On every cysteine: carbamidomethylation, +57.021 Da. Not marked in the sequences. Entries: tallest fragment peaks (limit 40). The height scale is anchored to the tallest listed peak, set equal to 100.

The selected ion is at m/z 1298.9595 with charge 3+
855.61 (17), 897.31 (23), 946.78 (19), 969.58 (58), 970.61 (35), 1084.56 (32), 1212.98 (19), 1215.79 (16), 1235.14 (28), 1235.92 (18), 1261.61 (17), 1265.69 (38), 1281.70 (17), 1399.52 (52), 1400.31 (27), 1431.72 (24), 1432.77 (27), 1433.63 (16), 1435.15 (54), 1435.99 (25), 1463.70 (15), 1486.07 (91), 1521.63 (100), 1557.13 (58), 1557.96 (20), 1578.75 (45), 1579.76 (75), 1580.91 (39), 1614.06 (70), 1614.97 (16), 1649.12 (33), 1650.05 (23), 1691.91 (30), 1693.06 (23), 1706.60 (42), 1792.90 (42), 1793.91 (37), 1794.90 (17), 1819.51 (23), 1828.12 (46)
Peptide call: IKNENANAATALTDVTTQFVTIFESMDNEYMKER
Probability: 90%
Mods: none
Chemical formula: C167H264N44O59S2
Theoretical neutral mass: 3893.8452 Da
Precursor mass error: +3.0 ppm
Explained intensity: 43%
Observed mass: 3893.857 Da
Residues the ladder does not order: K2-N5, A6-T10, L12-F19, E24-S25, N28-R34
Assignments:
969.58  y7
1435.15  y24++
1399.52  y23++
1578.75  y12
1792.90  y14
1793.91  y14 13C
970.61  y7 13C
1649.12  y29++
1084.56  y8
1691.91  y13
1432.77  y11 13C
1431.72  y11
897.31  y14++
1693.06  y13 13C
946.78  y15++
1261.61  y33+++
855.61  y6 or b8
1215.79  y9
1463.70  b27++

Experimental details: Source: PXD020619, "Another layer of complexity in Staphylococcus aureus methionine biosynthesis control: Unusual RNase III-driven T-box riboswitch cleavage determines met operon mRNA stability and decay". The biological material was derived from Staphylococcus aureus subsp. aureus str. Newman. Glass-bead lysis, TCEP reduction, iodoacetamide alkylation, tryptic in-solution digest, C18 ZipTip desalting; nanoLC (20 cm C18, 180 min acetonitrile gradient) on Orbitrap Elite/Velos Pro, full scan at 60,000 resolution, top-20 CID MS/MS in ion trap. Experimental condition: strain: Newman; material: cells; medium: chemically defined medium without methionine; treatment: methionine addition after methionine deprivation; dose: 10 mM methionine; time: 240 min after methionine addition; method: Orbitrap Elite, label-free. The proteins underwent trypsin digestion. Which fragmentation method? CID. Expect fragment mass errors of up to 0.5 m/z.